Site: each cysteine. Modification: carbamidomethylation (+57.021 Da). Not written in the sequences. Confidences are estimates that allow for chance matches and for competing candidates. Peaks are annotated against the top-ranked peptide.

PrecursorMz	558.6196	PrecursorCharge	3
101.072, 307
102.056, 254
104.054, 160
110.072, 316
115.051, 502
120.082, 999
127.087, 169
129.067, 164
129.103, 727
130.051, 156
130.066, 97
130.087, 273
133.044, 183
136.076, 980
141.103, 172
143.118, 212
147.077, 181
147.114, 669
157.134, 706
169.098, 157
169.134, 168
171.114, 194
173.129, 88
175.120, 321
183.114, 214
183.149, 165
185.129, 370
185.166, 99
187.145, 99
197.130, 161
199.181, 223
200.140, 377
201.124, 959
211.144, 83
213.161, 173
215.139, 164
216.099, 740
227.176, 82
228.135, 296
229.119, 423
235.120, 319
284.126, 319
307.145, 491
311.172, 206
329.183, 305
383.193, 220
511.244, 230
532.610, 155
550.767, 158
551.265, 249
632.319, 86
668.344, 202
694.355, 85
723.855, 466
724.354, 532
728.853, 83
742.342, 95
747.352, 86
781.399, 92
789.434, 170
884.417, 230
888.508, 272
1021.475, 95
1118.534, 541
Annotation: 147.114 (y1) | 307.145 (y2) | 668.344 (y5) | 884.417 (y7) | 1021.475 (y8) | 511.244 (y8²⁺) | 1118.534 (y9) | 723.855 (y12²⁺) | 115.051 (b1) | 228.135 (b2) | 329.183 (b3) | 129.103 (y1-H2O) | 130.087 (y1-NH3) | 550.767 (y9-H2O²⁺) | 551.265 (y9-NH3²⁺) | 311.172 (b3-H2O) | 200.140 (a2) | 110.072 (H immonium) | 120.082 (F immonium) | 133.044 (C(cam) immonium) | 724.354 (y12²⁺ M+1)
Putative IDs: {"(carb)-ALTNLPHTDFTLCK": 0.99}
Modifications: carbamylation on the N-terminus
Monoisotopic mass: 1672.8243 Da
Precursor mass error: +7.6 ppm
Backbone bonds with an ion: 9 of 13
Observed mass: 1672.837 Da
Stretches of unproven order: N4-L5, T8-D9, F10-L12

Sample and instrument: Material from Homo sapiens was analysed. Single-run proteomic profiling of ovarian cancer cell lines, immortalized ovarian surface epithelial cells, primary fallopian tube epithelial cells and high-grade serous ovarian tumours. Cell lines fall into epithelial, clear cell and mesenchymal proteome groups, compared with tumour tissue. Recorded for this sample: material: cell line; strain: TYKNU. The proteins had been digested by trypsin. Fragmentation was done with HCD.